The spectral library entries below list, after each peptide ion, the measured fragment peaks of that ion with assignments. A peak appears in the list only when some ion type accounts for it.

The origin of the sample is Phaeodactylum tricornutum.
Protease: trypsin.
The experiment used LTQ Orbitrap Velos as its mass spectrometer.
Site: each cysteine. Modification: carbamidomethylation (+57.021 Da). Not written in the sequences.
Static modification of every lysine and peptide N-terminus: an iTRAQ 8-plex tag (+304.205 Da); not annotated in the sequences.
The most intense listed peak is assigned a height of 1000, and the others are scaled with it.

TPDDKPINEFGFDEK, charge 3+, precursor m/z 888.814
<pre>
'406.256','1000' (b1+)
'451.313','276' (y1+)
'580.356','398' (y2+)
'583.333','276' (b5++)
'618.336','160' (b3+)
'688.399','152' (b7++)
'695.384','174' (y3+)
'733.363','384' (b4+)
'745.426','110' (b8++)
'760.410','117' (internal PDDK)
'809.942','205' (b9++)
'882.809','380' (p-H2O+++)
'899.470','278' (y5+)
'966.533','319' (y11++)
'1024.045','184' (y12++)
'1043.031','185' (b13++)
'1046.545','229' (y6+)
'1130.088','569' (y14++)
'1175.585','143' (y7+)
'1289.624','149' (y8+)
'1499.762','279' (y10+)
</pre>
Est. probability: 99%